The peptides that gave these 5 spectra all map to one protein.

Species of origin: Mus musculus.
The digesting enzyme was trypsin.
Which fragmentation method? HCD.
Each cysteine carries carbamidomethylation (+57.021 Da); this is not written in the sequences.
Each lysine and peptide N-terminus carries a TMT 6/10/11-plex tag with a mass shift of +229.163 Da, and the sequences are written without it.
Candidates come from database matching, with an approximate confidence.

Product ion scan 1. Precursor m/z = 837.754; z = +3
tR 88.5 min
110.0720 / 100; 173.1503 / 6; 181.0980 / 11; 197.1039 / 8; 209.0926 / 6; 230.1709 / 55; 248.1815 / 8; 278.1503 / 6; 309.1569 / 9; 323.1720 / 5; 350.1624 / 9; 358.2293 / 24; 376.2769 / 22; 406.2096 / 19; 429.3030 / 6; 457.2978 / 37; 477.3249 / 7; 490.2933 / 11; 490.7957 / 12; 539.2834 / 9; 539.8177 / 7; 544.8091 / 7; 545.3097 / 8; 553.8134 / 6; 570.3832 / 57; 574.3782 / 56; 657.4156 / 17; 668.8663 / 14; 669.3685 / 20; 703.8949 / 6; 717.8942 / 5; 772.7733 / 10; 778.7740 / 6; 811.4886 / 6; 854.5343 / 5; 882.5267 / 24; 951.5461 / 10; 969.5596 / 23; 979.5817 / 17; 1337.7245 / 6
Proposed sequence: QVLPSGASHFT[+79.9663]PPQT[+79.9663]PTK (0.98)
Peaks accounted for: 110.07 -> immonium H; 230.17 -> tag ion; 323.17 -> int PPQ; 358.23 -> b1; 376.28 -> y1; 429.30 -> a2; 457.30 -> b2; 477.32 -> y2; 490.29 -> y7-H3PO4++; 490.80 -> y7-H3PO4++ isotope; 539.28 -> y7++; 544.81 -> b9-H2O++; 545.31 -> b9-H2O++ isotope; 553.81 -> b9++; 570.38 -> b3; 574.38 -> y3; 657.42 -> y4-H3PO4; 668.87 -> b11-H3PO4++; 669.37 -> b11-H3PO4++ isotope; 811.49 -> b6; 854.53 -> a7; 882.53 -> b7; 951.55 -> b8-H2O; 969.56 -> b8; 979.58 -> y7-H3PO4

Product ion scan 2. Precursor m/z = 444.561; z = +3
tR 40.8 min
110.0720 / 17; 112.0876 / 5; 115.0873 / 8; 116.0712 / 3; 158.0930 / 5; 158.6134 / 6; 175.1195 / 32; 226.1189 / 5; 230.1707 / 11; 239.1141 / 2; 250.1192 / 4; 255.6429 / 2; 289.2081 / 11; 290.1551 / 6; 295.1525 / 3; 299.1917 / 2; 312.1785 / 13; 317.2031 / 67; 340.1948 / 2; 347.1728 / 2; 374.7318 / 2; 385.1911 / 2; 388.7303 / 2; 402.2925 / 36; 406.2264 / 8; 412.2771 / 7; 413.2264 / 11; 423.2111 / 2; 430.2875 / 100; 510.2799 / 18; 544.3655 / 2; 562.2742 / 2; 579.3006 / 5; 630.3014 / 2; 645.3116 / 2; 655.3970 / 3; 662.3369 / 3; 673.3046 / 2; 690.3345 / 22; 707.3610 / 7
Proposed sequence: SLPQS[+79.9663]PTHR (0.99)
Peaks accounted for: 110.07 -> immonium H; 112.09 -> immonium R-NH3; 158.09 -> y1-NH3; 175.12 -> y1; 226.12 -> int PQ; 230.17 -> tag ion; 239.11 -> int TH; 255.64 -> y4++; 289.21 -> a1; 290.16 -> y5-H3PO4++; 295.15 -> y2-NH3; 312.18 -> y2; 317.20 -> b1; 402.29 -> a2; 412.28 -> b2-H2O; 413.23 -> y3; 430.29 -> b2; 510.28 -> y4; 579.30 -> y5-H3PO4; 655.40 -> b4; 707.36 -> y6-H3PO4

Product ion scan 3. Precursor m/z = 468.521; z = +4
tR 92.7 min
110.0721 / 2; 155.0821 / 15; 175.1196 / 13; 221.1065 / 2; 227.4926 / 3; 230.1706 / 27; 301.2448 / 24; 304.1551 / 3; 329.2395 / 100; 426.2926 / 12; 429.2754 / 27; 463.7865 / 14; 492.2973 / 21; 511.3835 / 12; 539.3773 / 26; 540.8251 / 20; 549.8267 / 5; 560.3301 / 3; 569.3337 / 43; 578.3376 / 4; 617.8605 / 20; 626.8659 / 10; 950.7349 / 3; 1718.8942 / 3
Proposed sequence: VPLPGPGS[+79.9663]PEVKR (0.99)
Peaks accounted for: 155.08 -> int PG; 175.12 -> y1; 230.17 -> tag ion; 301.24 -> a1; 329.24 -> b1; 426.29 -> b2; 429.28 -> y5++; 463.79 -> y6-H3PO4++; 492.30 -> y7-H3PO4++; 511.38 -> a3; 539.38 -> b3; 540.83 -> y8-H3PO4++; 569.33 -> y9-H3PO4++; 617.86 -> y10-H3PO4++

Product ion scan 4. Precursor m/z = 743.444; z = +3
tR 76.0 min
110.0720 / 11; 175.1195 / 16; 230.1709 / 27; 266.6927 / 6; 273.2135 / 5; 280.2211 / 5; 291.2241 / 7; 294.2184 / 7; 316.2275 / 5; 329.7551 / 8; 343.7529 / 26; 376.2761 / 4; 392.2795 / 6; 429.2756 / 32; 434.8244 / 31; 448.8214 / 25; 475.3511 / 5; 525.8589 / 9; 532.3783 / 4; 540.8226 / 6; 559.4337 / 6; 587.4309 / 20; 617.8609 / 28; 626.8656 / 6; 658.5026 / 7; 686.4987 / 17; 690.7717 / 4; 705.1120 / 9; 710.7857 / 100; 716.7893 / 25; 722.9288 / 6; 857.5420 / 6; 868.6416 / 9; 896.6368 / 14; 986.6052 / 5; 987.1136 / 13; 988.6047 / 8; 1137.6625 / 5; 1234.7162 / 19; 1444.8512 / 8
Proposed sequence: KVPLPGPGS[+79.9663]PEVKR (0.99)
Peaks accounted for: 175.12 -> y1; 230.17 -> tag ion; 266.69 -> y2++; 294.22 -> b1++; 316.23 -> y3++; 343.75 -> b2++; 392.28 -> b3++; 429.28 -> y5++; 448.82 -> b4++; 525.86 -> b6++; 532.38 -> y2; 540.82 -> y8-H3PO4++; 559.43 -> a1; 587.43 -> b1; 617.86 -> y10-H3PO4++; 658.50 -> a2; 686.50 -> b2; 710.79 -> prec-H3PO4+++; 722.93 -> y12-H3PO4++; 857.54 -> y5; 868.64 -> a4; 896.64 -> b4; 1137.66 -> y9-H3PO4; 1234.72 -> y10-H3PO4; 1444.85 -> y12-H3PO4

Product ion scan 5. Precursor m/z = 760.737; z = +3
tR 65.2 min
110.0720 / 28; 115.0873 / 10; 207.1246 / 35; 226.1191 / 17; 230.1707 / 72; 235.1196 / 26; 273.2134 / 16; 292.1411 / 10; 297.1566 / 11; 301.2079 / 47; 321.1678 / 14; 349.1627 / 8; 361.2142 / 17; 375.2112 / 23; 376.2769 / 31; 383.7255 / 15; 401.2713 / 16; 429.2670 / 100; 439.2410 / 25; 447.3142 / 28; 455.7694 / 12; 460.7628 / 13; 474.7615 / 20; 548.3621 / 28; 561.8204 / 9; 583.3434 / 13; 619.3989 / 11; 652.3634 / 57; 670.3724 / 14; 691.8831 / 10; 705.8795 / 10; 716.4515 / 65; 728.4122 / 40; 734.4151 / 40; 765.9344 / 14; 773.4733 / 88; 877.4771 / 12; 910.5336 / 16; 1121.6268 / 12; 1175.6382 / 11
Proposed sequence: AQPGS[+79.9663]PQALGGPHGPATAK (0.99)
Peaks accounted for: 110.07 -> immonium H; 207.12 -> int PH-CO; 226.12 -> int QP; 230.17 -> tag ion; 235.12 -> int PH; 273.21 -> a1; 292.14 -> int GPH; 297.16 -> int PQA; 301.21 -> b1; 349.16 -> int GGPH; 376.28 -> y1; 401.27 -> a2; 429.27 -> b2; 447.31 -> y2; 455.77 -> y7++; 548.36 -> y3; 583.34 -> b4; 619.40 -> y4; 652.36 -> b5-H3PO4; 716.45 -> y5; 765.93 -> y14++; 773.47 -> y6; 877.48 -> b7-H3PO4; 910.53 -> y7; 1121.63 -> y10; 1175.64 -> b11-H3PO4

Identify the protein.
Caskin-1 (Caskin1, Q6P9K8).

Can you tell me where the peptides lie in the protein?
QVLPSGASHFTPPQTPTK (769-786), AQPGSPQALGGPHGPATAK (787-805), SLPQSPTHR (824-832), KVPLPGPGSPEVKR (1251-1264), VPLPGPGSPEVKR (1252-1264).

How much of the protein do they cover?
60 of 1431 residues, which is 4%.